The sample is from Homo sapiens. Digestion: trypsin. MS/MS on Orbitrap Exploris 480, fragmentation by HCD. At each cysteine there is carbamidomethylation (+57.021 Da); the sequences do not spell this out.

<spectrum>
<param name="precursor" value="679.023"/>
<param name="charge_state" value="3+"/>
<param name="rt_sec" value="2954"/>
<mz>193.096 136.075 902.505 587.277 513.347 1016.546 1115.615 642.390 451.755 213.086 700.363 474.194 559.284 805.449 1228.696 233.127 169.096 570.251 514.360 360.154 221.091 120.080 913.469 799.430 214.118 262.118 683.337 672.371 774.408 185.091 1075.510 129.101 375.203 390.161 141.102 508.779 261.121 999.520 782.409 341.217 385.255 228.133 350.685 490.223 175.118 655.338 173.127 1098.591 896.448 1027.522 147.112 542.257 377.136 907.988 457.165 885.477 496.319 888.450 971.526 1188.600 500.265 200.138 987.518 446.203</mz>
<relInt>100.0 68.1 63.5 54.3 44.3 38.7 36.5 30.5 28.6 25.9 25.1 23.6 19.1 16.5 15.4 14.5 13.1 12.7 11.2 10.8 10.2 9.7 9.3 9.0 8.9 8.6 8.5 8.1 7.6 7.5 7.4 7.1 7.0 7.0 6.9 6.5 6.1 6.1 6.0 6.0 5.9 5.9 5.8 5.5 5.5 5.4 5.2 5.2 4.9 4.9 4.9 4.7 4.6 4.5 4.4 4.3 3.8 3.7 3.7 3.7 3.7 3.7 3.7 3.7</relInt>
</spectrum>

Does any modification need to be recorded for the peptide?
Nope.

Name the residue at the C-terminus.
Residue: lysine (K).

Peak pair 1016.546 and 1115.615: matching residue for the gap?
The separation is 99.069, consistent with valine (V) at residue mass 99.068.

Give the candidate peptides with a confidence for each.
GYPDFNLIVNPYEPIRK
Match confidence: 0.99

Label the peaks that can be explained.
m/z 147.112: y1 +K
m/z 513.347: y4 +PIR
m/z 642.390: y5 +E
m/z 805.449: y6 +Y
m/z 902.505: y7 +P
m/z 451.755: y7(2+)
m/z 1016.546: y8 +N
m/z 508.779: y8(2+)
m/z 1115.615: y9 +V
m/z 1228.696: y10 +I
m/z 907.988: y15(2+)
m/z 221.091: b2 +GY
m/z 129.101: y1-H2O
m/z 200.138: y3-NH3(2+)
m/z 496.319: y4-NH3
m/z 885.477: y7-NH3
m/z 999.520: y8-NH3
m/z 500.265: y8-NH3(2+)
m/z 1098.591: y9-NH3
m/z 193.096: a2
m/z 185.091: int. PD-CO
m/z 213.086: int. PD
m/z 214.118: int. VN
m/z 228.133: int. NL
m/z 233.127: int. YP-CO
m/z 261.121: int. YP
m/z 262.118: int. FN
m/z 341.217: int. NLI
m/z 360.154: int. PDF
m/z 375.203: int. FNL
m/z 390.161: int. PYE
m/z 474.194: int. PDFN
m/z 490.223: int. DFNL
m/z 587.277: int. PDFNL
m/z 700.363: int. PDFNLI
m/z 120.080: Imm-F
m/z 136.075: Imm-Y